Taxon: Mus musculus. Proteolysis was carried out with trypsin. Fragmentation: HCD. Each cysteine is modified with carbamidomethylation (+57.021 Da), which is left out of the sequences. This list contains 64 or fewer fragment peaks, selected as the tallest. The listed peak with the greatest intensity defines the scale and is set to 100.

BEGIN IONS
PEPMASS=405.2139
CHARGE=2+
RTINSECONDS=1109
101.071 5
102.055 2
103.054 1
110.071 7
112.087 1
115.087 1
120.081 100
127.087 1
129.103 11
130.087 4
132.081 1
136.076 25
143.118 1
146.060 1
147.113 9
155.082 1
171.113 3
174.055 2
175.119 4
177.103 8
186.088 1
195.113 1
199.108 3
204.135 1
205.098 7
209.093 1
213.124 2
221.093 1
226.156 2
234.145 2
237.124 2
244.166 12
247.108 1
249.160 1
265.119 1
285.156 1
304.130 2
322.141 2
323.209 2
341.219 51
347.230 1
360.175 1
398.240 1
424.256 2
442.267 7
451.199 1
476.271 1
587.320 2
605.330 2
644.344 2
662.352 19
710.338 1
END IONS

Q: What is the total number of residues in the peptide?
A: The peptide is 7 residues long.

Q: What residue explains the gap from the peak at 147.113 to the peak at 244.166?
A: The step is 97.053; proline (P) has residue mass 97.053 and matches it.

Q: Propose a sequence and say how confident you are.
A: FGYTPPK
P(correct): 99%

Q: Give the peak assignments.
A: 147.11 y(1)+ +K; 244.17 y(2)+ +P; 341.22 y(3)+ +P; 442.27 y(4)+ +T; 605.33 y(5)+ +Y; 662.35 y(6)+ +G; 205.10 b(2)+ +FG; 129.10 y(1)-H2O+; 130.09 y(1)-NH3+; 226.16 y(2)-H2O+; 323.21 y(3)-H2O+; 424.26 y(4)-H2O+; 213.12 y(4)-NH3++; 587.32 y(5)-H2O+; 644.34 y(6)-H2O+; 451.20 b(4)-H2O+; 177.10 a(2)+; 171.11 internal-TP-CO; 195.11 internal-PP; 199.11 internal-TP; 221.09 internal-GY; 237.12 internal-YT-CO; 247.11 internal-YT-H2O; 265.12 internal-YT; 304.13 internal-GYT-H2O; 322.14 internal-GYT; 120.08 immonium F; 136.08 immonium Y

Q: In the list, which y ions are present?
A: y1, y2, y3, y4, y5 and y6.

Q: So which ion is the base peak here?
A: At m/z 120.081: immonium F, corresponding to the immonium ion of phenylalanine.

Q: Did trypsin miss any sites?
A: No.